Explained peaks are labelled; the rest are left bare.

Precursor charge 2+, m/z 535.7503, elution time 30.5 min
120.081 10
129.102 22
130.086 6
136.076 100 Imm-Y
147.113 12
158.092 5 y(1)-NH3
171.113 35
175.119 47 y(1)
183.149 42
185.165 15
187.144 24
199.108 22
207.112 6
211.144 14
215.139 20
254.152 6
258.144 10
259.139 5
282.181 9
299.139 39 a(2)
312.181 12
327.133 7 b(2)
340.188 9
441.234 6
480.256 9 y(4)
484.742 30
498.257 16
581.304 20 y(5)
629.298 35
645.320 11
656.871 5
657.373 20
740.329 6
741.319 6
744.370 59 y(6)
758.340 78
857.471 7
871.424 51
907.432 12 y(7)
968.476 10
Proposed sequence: YYYTAYAR, 99%
Molecular formula: C52H67N11O14; Theoretical neutral mass: 1069.4869 Da; Precursor mass error: -0.8 ppm; Matched intensity: 35%; Precursor neutral mass: 1069.486 Da

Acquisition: Digestion enzyme: trypsin. Fragmentation was carried out by HCD, with Orbitrap Exploris 480 as the instrument.